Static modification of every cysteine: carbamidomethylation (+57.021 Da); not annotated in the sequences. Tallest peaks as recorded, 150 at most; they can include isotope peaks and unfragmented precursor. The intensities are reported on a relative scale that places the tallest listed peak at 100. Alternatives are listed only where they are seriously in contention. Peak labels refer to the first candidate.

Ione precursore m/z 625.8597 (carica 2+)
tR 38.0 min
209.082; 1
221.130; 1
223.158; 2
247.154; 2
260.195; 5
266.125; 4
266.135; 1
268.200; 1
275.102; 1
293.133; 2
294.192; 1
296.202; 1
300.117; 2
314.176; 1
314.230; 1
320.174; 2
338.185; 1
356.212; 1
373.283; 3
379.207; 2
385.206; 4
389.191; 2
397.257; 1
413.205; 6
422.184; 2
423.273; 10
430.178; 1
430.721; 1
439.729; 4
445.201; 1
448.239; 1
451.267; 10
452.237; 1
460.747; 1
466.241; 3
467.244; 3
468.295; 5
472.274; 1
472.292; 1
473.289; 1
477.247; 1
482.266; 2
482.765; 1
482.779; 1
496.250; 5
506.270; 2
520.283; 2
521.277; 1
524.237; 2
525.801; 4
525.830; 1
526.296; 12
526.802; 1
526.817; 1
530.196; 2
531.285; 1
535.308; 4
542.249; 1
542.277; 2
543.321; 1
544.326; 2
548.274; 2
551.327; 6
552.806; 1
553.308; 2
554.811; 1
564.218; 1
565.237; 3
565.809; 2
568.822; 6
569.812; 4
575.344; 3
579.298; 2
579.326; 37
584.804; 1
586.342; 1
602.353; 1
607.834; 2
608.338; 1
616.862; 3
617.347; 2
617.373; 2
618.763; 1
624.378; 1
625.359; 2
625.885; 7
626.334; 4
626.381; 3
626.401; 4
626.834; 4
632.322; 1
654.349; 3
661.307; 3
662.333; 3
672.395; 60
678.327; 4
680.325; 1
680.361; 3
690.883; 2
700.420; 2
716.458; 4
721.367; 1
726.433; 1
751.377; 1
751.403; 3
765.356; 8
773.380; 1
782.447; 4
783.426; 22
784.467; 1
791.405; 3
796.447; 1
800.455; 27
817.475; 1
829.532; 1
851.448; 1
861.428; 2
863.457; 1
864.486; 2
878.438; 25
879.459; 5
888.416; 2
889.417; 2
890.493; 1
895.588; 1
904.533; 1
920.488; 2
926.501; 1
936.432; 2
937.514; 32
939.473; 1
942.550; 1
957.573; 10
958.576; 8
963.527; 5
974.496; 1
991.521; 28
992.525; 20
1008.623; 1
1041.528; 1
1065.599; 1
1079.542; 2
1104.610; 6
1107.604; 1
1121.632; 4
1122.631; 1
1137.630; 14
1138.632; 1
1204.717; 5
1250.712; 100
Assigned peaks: 260.195 [y2]; 373.283 [y3]; 575.344 [y5]; 672.395 [y6]; 800.455 [y7]; 937.514 [y8]; 525.801 [y9^2]; 1137.630 [y10]; 451.267 [b4]; 579.326 [b5]; 878.438 [b8]; 439.729 [b8^2]; 991.521 [b9]; 1104.610 [b10]; 552.806 [b10^2]; 782.447 [y7-18]; 783.426 [y7-17]; 920.488 [y8-17]; 460.747 [y8-17^2]; 296.202 [b3-18]; 430.721 [b8-18^2]; 974.496 [b9-17]; 423.273 [a4]; 963.527 [a9]; 616.862 [precursor-18^2]; 617.347 [precursor-17^2]; 1250.712 [precursor]; 266.125 [int. HQ]; 320.174 [int. SLH-18]; 338.185 [int. SLH]; 379.207 [int. LHQ]; 413.205 [int. PSDI]; 466.241 [int. SLHQ]; 992.525 [b9 13C]; 1138.632 [y10 13C]
Proposed peptide: ISLHQPSDIIK, 50%; alternatively ISLHQPSDILK, 50%
The I/L forms fit the peaks equally well.
Precursor neutral mass: 1249.705 Da

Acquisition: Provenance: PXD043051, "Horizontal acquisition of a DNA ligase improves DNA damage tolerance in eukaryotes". Sample: Adineta vaga. Recorded for this sample: material: whole animal soluble protein extract. Proteins were cut into peptides with trypsin. Instrument = timsTOF Pro.